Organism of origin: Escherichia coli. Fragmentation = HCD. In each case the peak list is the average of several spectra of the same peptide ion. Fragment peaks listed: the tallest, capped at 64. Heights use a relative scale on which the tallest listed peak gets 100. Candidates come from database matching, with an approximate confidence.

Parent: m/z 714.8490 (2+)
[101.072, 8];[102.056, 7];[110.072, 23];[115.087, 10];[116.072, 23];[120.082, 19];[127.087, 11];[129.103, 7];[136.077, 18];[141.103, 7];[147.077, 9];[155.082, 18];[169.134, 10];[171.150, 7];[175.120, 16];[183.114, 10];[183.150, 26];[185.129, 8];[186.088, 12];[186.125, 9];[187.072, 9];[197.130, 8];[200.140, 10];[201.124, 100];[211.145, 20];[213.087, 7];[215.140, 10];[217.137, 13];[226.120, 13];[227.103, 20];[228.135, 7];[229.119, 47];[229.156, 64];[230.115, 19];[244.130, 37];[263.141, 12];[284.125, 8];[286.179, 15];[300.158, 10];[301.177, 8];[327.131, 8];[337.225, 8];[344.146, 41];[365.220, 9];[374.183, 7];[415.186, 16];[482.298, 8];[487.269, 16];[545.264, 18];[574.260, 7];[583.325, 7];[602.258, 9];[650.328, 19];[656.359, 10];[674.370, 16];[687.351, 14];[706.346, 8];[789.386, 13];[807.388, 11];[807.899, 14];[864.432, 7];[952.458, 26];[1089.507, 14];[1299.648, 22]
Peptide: EPLHYDWEALR
Reliability: 0.99
PTMs: none | Molecular formula: C66H93N17O19 | Calculated mass: 1427.6834 Da | Explained intensity: 23%
Interpreted peaks:
- 175.120: y1 +R
- 674.370: y5
- 789.386: y6 +D
- 952.458: y7 +Y
- 1089.507: y8 +H
- 545.264: y8^2
- 1299.648: y10 +PL
- 650.328: y10^2
- 227.103: b2 +EP
- 656.359: y5-H2O
- 102.056: a1
- 706.346: prec-NH3^2
- 110.072: imm(H)
- 136.077: imm(Y)